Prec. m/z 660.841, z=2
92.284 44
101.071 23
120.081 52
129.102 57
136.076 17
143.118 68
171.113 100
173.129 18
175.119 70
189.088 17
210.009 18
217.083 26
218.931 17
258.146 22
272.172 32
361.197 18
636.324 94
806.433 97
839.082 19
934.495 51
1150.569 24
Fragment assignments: y1 = 175.119, y2 = 361.197, y5 = 636.324, y7 = 806.433, y8 = 934.495, y10 = 1150.569, b2 = 171.113, b3 = 258.146, a2 = 143.118, internal-SE-CO = 189.088, internal-SE = 217.083, Q immonium = 101.071, F immonium = 120.081
Suggested sequence: VASEQGIGAFWR (confidence 0.99)
Cleavages seen: 7 of 11
Measured neutral mass: 1319.667 Da
Residues whose order the peaks leave open: V1-A2, G6-I7, G8-F10

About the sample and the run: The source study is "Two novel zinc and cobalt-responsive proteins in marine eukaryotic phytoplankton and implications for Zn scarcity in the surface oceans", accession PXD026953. Recorded for this sample: organism: Thalassiosira pseudonana; strain: CCMP1335; material: whole cells; treatment: zinc added (no cobalt); time: log phase; medium: EDTA-buffered trace metal seawater medium. Proteins were subjected to digestion with trypsin. Instrument | Q Exactive.